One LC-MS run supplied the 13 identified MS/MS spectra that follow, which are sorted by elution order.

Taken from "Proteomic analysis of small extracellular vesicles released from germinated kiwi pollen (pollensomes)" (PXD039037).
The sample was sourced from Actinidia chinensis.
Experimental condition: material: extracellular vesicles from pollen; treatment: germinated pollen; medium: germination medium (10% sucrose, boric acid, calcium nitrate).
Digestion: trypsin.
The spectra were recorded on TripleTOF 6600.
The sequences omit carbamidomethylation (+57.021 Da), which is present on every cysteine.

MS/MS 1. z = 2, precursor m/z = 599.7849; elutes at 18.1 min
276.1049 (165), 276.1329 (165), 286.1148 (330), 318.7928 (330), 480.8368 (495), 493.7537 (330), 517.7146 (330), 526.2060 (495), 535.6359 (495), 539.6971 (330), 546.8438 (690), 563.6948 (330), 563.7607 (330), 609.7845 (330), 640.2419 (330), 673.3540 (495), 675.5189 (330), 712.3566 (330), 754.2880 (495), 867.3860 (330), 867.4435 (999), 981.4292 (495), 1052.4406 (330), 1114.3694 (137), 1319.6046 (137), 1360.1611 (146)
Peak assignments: y6 = 673.3540; y8 +GH = 867.4435; b5 = 526.2060; b6 +N = 640.2419; b7 +N = 754.2880; b8 +L = 867.3860; b9 +N = 981.4292; b10 +A = 1052.4406; b10-H2O++ = 517.7146
Sequences that fit:
  [+42.0106]-ASMGHNNLNAK [99%]
Molecular formula: C48H79N17O17S
Protein match: Ras-related protein RHN1 (CEY00_Acc01137, A0A2R6S306)
Precursor neutral mass: 1197.555 Da

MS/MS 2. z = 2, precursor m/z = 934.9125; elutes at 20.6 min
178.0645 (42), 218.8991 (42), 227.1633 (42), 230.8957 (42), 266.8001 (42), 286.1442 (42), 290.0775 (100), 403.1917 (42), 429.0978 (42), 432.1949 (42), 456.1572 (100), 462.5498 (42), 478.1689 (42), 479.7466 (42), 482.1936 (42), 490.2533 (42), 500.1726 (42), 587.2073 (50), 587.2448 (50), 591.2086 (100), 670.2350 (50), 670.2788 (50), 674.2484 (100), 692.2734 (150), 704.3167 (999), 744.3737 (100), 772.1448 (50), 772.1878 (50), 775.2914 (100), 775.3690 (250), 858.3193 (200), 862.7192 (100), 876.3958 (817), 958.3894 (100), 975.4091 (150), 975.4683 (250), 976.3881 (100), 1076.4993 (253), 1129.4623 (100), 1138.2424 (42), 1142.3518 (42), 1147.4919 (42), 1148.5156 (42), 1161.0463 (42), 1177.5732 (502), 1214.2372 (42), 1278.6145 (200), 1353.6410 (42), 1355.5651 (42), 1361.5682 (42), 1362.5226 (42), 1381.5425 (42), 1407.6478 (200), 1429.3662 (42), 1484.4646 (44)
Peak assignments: y6 = 704.3167; y7 +A = 775.3690; y8 +T = 876.3958; y9 +V = 975.4683; y11 +TT = 1177.5732; y12 +T = 1278.6145; y13 +E = 1407.6478; b5 = 591.2086; b6-H2O = 674.2484; b7-H2O = 775.2914; b9-H2O = 975.4091; b11-H2O = 1147.4919; CE internal = 290.0775
Sequences that fit:
  SDVCETTTVTAPESTDR [90%]
Molecular formula: C73H121N21O34S
Protein match: Dehydrin like (CEY00_Acc04503, A0A2R6RME8)
Precursor neutral mass: 1867.810 Da

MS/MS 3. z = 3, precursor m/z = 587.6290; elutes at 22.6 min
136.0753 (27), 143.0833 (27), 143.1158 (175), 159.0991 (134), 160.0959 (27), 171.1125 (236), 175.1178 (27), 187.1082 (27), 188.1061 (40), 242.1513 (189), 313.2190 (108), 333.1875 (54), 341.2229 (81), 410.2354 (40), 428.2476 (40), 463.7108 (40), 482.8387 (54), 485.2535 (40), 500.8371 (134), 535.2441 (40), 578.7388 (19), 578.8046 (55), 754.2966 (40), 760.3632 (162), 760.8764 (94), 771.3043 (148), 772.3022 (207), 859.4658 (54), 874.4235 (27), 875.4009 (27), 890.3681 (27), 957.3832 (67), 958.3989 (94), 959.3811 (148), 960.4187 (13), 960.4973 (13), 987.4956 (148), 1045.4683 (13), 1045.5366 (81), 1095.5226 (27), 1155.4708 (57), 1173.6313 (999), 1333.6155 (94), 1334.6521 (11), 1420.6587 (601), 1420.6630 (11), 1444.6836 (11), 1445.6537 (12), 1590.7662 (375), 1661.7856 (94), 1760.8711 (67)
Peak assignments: y2 +WK = 333.1875; y12 = 1333.6155; y13 +S = 1420.6587; y14++ +V = 760.3632; y15 +A = 1590.7662; y16 +A = 1661.7856; b2 +VA = 171.1125; b3 +A = 242.1513; b4 +V = 341.2229; b5 +S = 428.2476; b5-H2O = 410.2354; a2 = 143.1158; prec = 1760.8711; VS internal = 187.1082; imm(Y) = 136.0753
Sequences that fit:
  VAAVSGSGQQHGSVYWK [90%]
Molecular formula: C78H117N23O24
Protein match: Xylulose kinase (CEY00_Acc04823, A0A2R6RNB3)
Precursor neutral mass: 1759.865 Da

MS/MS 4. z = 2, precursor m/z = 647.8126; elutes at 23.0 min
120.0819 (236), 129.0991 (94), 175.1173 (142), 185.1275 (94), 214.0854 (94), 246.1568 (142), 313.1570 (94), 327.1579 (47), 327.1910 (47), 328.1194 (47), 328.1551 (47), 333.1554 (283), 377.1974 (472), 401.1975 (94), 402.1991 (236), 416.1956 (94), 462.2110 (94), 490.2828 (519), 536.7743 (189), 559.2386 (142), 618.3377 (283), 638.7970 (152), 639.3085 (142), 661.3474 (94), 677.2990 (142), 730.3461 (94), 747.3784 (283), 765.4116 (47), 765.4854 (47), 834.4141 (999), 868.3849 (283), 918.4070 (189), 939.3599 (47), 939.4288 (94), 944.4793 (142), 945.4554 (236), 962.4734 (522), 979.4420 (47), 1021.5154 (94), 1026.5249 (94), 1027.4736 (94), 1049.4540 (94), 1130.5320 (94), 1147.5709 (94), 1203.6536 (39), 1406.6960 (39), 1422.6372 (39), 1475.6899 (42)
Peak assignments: y1 +R = 175.1173; y2 +A = 246.1568; y3 +M = 377.1974; y4 +I = 490.2828; y5 +Q = 618.3377; y6 +E = 747.3784; y7 +S = 834.4141; y8 +Q = 962.4734; y10 +GQ = 1147.5709; b3 +FGQ = 333.1554; b6 +QSE = 677.2990; b9 +QIM = 1049.4540; y6-NH3 = 730.3461; y8-H2O = 944.4793; y8-NH3 = 945.4554; y9-H2O++ = 536.7743; y10-NH3 = 1130.5320; prec-H2O++ = 638.7970; prec-NH3++ = 639.3085; imm(F) = 120.0819
Sequences that fit:
  FGQQSEQIMAR [99%]
Molecular formula: C54H87N17O18S
Protein match: Thioredoxin-like fold protein (CEY00_Acc04039, A0A2R6RUH7)
Precursor neutral mass: 1293.611 Da

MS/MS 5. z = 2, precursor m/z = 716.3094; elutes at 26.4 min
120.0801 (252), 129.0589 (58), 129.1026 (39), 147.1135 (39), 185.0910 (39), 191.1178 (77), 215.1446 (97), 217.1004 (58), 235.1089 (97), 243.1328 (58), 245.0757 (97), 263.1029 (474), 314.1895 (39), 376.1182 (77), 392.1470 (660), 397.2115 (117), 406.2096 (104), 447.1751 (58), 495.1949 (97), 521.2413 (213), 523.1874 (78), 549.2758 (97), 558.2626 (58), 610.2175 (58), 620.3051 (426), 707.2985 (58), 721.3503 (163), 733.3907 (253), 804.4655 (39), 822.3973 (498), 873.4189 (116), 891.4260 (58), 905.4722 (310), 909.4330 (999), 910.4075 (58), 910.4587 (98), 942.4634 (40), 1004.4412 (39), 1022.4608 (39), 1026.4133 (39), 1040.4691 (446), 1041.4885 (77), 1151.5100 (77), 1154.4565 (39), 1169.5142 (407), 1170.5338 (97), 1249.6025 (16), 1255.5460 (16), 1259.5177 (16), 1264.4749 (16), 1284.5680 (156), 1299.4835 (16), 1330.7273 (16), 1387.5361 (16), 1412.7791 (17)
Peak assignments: y1 +K = 147.1135; y3 +QM = 406.2096; y4 +D = 521.2413; y5 +V = 620.3051; y6 +T = 721.3503; y7 +T = 822.3973; y8 +S = 909.4330; y9 +M = 1040.4691; y10 +E = 1169.5142; y11 +D = 1284.5680; b2 +FD = 263.1029; b3 +E = 392.1470; b4 +M = 523.1874; b5 +S = 610.2175; b9 = 1026.4133; b10 +Q = 1154.4565; y1-H2O = 129.1026; y8-H2O = 891.4260; y9-H2O = 1022.4608; y10-H2O = 1151.5100; a2 = 235.1089; prec-H2O++ = 707.2985; DE internal = 245.0757; DEM internal = 376.1182; imm(F) = 120.0801
Sequences that fit:
  FDEMSTTVDQMK [99%]
Molecular formula: C59H94N14O23S2
Protein match: Eukaryotic translation initiation factor 3 subunit C (CEY00_Acc10146, A0A2R6R538)
Precursor neutral mass: 1430.604 Da

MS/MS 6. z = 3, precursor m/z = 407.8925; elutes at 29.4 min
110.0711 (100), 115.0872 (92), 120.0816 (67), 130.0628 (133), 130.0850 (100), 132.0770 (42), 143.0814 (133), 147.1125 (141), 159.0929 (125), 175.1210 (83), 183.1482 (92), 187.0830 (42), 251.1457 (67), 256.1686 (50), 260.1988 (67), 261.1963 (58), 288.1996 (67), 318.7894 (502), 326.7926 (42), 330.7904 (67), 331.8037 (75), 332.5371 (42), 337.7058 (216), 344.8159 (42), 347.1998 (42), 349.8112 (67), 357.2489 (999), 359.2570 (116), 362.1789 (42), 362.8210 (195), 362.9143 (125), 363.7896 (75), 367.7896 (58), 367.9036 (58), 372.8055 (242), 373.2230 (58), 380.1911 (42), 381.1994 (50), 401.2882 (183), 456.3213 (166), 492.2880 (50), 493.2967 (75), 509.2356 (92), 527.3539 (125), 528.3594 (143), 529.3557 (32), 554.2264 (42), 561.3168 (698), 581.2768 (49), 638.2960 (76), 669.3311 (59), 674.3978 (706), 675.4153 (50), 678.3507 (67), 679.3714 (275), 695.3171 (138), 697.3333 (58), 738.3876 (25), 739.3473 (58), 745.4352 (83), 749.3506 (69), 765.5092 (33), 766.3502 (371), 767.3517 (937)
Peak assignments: y1 +K = 147.1125; y2 +L = 260.1988; y3 +P = 357.2489; y4 +V = 456.3213; y5 +A = 527.3539; b2 +LH = 251.1457; b3 +E = 380.1911; b4 +E = 509.2356; b5 +W = 695.3171; b6 +A = 766.3502; y1-NH3 = 130.0850; b3-H2O = 362.1789; imm(H) = 110.0711; imm(W) = 159.0929
Sequences that fit:
  LHEEWAVPLK [99%]
Molecular formula: C58H88N14O15
Protein match: Methylenetetrahydrofolate reductase (CEY00_Acc00387, A0A2R6S0G5)
Precursor neutral mass: 1220.656 Da

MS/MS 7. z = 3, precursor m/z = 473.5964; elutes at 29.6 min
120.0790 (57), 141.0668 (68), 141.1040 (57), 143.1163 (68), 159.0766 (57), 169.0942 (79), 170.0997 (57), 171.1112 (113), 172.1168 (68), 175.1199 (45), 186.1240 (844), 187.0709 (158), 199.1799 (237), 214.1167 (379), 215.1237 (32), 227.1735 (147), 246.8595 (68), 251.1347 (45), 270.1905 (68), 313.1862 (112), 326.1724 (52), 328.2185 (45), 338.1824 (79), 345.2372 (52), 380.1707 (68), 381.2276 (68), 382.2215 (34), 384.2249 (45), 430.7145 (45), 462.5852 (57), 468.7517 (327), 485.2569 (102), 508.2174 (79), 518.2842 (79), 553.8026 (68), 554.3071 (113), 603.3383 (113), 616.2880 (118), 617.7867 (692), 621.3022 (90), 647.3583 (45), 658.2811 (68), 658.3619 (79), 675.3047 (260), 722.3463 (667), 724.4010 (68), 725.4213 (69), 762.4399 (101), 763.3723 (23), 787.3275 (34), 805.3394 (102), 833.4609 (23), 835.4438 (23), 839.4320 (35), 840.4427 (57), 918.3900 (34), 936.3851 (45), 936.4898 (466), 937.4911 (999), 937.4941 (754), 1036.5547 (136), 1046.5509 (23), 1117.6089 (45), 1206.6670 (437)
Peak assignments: y1 +R = 175.1199; y6 = 724.4010; y7 +D = 839.4320; y8 +P = 936.4898; y8++ = 468.7517; y9++ +V = 518.2842; y10++ +A = 553.8026; y11++ +V = 603.3383; b2 +NV = 214.1167; b3 +V = 313.1862; b4 +A = 384.2249; b9 = 937.4941; a2 = 186.1240; PDL internal = 326.1724
Sequences that fit:
  NVVAVPDLEHAVR [99%]
Molecular formula: C62H103N19O19
Precursor neutral mass: 1417.767 Da

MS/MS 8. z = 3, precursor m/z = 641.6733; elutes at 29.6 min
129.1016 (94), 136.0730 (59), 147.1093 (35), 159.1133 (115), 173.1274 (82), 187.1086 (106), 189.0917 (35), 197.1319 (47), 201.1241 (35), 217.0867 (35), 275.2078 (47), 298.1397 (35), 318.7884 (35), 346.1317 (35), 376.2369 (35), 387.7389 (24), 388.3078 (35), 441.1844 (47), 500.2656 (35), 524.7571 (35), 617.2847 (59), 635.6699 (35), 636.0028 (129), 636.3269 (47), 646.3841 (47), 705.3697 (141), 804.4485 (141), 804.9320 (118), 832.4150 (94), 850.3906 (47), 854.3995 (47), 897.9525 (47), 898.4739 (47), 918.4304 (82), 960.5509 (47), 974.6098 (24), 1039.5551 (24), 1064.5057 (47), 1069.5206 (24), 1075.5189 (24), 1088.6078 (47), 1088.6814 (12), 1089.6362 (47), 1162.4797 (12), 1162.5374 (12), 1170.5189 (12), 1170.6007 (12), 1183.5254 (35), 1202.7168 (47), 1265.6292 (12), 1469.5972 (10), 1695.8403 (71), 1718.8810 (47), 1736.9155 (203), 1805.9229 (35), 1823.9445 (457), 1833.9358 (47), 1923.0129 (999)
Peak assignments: y2 +KK = 275.2078; y5 +EEI = 646.3841; y6++ +K = 387.7389; y13++ = 804.4485; y14 +E = 1736.9155; y15 +S = 1823.9445; b2 +VS = 187.1086; y1-H2O = 129.1016; y14-H2O = 1718.8810; y15-H2O = 1805.9229; b3-H2O = 298.1397; a2 = 159.1133; prec-H2O+++ = 635.6699; prec-NH3+++ = 636.0028; prec = 1923.0129; imm(Y) = 136.0730
Sequences that fit:
  VSEENYINSIKEEIKK [85%]
Molecular formula: C84H139N21O30
Protein match: 5-methyltetrahydropteroyltriglutamate--homocysteine S-methyltransferase (CEY00_Acc13307, A0A2R6QVN2)
Precursor neutral mass: 1921.998 Da

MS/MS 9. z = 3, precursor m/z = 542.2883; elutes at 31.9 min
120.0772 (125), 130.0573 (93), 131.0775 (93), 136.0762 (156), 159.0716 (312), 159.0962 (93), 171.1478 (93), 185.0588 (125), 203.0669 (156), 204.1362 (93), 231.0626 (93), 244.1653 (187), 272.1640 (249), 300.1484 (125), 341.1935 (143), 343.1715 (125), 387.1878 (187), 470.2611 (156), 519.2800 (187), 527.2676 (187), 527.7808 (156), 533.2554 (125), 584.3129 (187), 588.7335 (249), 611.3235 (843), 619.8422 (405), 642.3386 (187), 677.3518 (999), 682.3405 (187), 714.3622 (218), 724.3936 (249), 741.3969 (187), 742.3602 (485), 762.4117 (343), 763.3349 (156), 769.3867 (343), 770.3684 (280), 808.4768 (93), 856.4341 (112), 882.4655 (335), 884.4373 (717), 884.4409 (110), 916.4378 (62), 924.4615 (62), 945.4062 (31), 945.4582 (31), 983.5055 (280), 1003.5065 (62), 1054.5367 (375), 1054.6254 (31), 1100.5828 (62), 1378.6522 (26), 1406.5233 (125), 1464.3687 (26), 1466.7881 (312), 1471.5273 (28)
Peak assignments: y2 +GK = 204.1362; y3 +H = 341.1935; y6 +GNV = 611.3235; y8 +CI = 884.4409; y9 +V = 983.5055; y10 +A = 1054.5367; y10++ = 527.7808; y11++ +L = 584.3129; y12++ +A = 619.8422; y13++ +D = 677.3518; y14 +I = 1466.7881; y15++ +G = 762.4117; b3 +TGI = 272.1640; b4 +D = 387.1878; b7 +ALA = 642.3386; a3 = 244.1653
Sequences that fit:
  TGIDALAVCIGNVHGK [99%]
Molecular formula: C69H117N21O22S
Protein match: Fructose-bisphosphate aldolase (CEY00_Acc18566, A0A2R6QHU6)
Precursor neutral mass: 1623.843 Da

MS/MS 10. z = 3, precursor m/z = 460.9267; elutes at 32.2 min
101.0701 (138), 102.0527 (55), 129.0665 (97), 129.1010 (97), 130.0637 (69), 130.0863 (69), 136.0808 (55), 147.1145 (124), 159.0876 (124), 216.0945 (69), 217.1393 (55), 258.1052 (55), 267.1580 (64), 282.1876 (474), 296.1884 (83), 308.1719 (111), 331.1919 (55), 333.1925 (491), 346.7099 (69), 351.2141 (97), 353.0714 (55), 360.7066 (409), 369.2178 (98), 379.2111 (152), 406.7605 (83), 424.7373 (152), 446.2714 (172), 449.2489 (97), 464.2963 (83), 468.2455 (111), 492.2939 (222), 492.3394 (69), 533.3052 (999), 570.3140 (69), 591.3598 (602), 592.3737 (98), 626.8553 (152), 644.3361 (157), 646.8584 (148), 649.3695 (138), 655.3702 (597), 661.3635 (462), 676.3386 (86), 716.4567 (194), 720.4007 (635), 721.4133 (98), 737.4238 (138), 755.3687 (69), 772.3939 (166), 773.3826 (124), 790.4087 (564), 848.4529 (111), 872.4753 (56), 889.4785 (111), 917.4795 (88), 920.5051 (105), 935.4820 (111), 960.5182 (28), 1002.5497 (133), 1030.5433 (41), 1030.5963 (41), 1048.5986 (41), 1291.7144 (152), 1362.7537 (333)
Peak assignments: y1 +K = 147.1145; y2 +W = 333.1925; y3 +L = 446.2714; y4 +S = 533.3052; y4++ = 267.1580; y5 +Q = 661.3635; y5++ = 331.1919; y6 +E = 790.4087; y7 +V = 889.4785; y8 +I = 1002.5497; y9++ +H = 570.3140; y10++ +L = 626.8553; y11++ +G = 655.3702; b2 +AG = 129.0665; b4 +LH = 379.2111; b5 +I = 492.2939; b6 +V = 591.3598; b6++ = 296.1884; b7 +E = 720.4007; b7++ = 360.7066; b8 +Q = 848.4529; b8++ = 424.7373; b9 +S = 935.4820; b9++ = 468.2455; b10 +L = 1048.5986; y1-H2O = 129.1010; y1-NH3 = 130.0863; y5-NH3 = 644.3361; y6-H2O = 772.3939; y6-NH3 = 773.3826; y11-H2O = 1291.7144; y11-NH3++ = 646.8584; b9-H2O = 917.4795; a2 = 101.0701; a4 = 351.2141; a5 = 464.2963; GLH internal = 308.1719
Sequences that fit:
  AGLHIVEQSLWK [99%]
Molecular formula: C64H101N17O17
Protein match: phosphoenolpyruvate carboxylase (CEY00_Acc28561, A0A2R6PH86)
Precursor neutral mass: 1379.758 Da

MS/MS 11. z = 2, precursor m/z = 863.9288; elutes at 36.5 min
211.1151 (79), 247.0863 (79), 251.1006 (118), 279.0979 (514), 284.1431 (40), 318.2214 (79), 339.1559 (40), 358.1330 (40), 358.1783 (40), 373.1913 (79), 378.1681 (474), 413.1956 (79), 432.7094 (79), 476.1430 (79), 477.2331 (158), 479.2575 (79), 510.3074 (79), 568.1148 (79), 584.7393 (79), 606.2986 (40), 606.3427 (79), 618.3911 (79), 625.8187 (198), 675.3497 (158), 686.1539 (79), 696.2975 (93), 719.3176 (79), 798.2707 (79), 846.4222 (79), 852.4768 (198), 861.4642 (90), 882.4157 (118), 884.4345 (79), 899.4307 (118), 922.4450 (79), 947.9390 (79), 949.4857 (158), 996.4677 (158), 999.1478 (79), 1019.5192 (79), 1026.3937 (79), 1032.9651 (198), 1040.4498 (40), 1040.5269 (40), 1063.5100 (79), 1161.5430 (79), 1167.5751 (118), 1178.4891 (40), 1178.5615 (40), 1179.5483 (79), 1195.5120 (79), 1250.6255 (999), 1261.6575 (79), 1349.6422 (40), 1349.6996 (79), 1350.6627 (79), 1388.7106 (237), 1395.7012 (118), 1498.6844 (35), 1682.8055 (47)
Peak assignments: y6 = 618.3911; y8 +QD = 861.4642; y11 +PEY = 1250.6255; y11++ = 625.8187; y12 +V = 1349.6996; y12++ = 675.3497; b2 +DY = 279.0979; b3 +V = 378.1681; b4 +V = 477.2331; a2 = 251.1006
Sequences that fit:
  DYVVPEYQDLLSASK [90%]
Molecular formula: C78H119N17O27
Protein match: Myosin-9 like (CEY00_Acc16434, A0A2R6QJ76)
Precursor neutral mass: 1725.843 Da

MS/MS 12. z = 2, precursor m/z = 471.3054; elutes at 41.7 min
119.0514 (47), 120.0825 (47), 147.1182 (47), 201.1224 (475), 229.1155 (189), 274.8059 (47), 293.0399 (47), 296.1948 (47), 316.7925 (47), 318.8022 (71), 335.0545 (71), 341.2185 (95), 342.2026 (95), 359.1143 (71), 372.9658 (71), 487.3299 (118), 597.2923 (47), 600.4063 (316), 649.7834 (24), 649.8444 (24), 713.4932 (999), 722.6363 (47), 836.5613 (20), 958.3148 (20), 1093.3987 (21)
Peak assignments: y4 = 487.3299; y5 +L = 600.4063; y6 +I = 713.4932; b2 +DL = 229.1155; b3 +I = 342.2026; a2 = 201.1224; ILN internal = 341.2185
Sequences that fit:
  DLILNLLK [90%]
Molecular formula: C44H80N10O12
Precursor neutral mass: 940.596 Da

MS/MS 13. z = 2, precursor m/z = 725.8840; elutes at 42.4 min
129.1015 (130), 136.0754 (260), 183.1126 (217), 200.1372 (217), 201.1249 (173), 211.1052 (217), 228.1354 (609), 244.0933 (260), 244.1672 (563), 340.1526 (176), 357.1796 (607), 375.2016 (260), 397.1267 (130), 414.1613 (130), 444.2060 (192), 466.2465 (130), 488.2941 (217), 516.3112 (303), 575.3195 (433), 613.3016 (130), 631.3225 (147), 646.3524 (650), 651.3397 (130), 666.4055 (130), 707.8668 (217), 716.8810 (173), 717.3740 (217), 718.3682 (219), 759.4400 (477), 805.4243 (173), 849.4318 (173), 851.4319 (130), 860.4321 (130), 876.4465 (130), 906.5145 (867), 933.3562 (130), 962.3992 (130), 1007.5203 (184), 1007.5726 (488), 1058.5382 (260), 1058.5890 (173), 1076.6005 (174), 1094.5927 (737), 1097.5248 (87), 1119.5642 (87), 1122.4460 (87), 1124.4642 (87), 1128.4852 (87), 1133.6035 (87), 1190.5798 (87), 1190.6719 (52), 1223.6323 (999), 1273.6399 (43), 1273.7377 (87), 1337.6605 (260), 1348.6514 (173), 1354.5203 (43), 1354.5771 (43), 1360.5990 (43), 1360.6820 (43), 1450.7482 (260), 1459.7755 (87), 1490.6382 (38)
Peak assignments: y2 +PK = 244.1672; y3 +M = 375.2016; y4 +L = 488.2941; y5 +S = 575.3195; y6 +A = 646.3524; y7 +L = 759.4400; y8 +F = 906.5145; y9 +T = 1007.5726; y10 +S = 1094.5927; y11 +E = 1223.6323; y12 +N = 1337.6605; b2 +LN = 228.1354; b3 +E = 357.1796; b4 +S = 444.2060; b7 +TFL = 805.4243; b8 +A = 876.4465; y1-H2O = 129.1015; y10-H2O = 1076.6005; b2-NH3 = 211.1052; b3-NH3 = 340.1526; b10-H2O = 1058.5382; b11-NH3 = 1190.5798; a2 = 200.1372; prec-H2O++ = 716.8810; prec-NH3++ = 717.3740; SL-H2O internal = 183.1126; SL internal = 201.1249; NE internal = 244.0933
Sequences that fit:
  LNESTFLASLMPK [99%]
Molecular formula: C65H107N15O20S
Precursor neutral mass: 1449.753 Da